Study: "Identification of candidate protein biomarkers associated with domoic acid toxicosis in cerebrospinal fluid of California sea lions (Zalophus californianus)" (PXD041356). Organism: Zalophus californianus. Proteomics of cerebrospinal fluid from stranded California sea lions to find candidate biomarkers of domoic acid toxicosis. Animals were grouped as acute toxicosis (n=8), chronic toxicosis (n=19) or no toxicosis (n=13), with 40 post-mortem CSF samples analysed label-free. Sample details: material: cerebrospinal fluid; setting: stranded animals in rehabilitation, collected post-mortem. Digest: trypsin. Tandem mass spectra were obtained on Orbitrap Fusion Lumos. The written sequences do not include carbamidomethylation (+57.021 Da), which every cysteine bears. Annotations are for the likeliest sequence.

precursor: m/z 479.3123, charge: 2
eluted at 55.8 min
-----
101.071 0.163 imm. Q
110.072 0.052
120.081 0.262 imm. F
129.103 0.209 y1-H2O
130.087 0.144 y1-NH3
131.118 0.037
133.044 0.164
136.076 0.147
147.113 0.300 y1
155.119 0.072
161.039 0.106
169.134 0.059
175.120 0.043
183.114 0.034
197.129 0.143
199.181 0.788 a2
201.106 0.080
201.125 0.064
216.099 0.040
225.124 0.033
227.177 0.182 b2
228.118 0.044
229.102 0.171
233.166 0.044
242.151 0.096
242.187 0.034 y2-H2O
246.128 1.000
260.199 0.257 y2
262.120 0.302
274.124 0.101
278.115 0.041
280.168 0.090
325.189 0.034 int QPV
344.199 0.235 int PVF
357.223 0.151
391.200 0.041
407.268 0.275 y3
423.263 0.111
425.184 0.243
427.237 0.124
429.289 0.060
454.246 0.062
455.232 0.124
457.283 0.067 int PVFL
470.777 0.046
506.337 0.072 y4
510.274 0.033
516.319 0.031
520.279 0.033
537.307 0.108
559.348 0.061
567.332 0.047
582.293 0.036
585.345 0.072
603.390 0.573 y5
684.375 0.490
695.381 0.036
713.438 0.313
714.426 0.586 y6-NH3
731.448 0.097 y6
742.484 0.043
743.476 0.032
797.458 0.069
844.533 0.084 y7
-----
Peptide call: IIQPVFLK
Posterior probability: 99%
Close rivals: -
Formula: C48H80N10O10
Theoretical neutral mass: 956.6059 Da
Share of listed intensity explained: 45%
Cleavages seen: 7 of 7
Protein's organism: Zalophus californianus
Order not fixed by the main ion series: none
Likely interfering peptide: CIFNYLK (2+), giving b2 274.12, y3 423.26, y4 537.31, y5 684.38, y6 797.46